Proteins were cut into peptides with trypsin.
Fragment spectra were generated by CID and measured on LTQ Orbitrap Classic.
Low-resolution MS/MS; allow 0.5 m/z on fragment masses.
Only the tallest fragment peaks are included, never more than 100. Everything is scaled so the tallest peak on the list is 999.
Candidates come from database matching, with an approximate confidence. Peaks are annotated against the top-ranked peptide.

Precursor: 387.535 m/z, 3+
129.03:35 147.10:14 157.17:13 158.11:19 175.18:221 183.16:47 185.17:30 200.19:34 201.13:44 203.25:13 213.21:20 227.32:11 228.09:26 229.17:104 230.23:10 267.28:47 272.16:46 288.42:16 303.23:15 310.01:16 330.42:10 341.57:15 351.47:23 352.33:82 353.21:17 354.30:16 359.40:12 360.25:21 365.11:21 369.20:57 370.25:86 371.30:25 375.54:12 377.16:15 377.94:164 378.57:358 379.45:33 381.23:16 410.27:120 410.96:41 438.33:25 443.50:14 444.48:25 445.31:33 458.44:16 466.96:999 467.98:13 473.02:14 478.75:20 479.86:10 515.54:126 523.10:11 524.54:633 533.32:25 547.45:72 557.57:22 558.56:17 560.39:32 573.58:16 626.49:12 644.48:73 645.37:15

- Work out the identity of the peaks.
  - a2+, 201.13
- b2+, 229.17
- y7++, 410.27
- y8++, 466.96
- y9++, 524.54
- y4+, 533.32

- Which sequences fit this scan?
  IDLGNDTERK, 0.99

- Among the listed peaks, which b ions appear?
  b2.

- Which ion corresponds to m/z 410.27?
  m/z 410.27, ion y7++, the last 7 residues (GNDTERK), charge 2+.

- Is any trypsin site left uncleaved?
  Yes; the enzyme missed 1, after R9.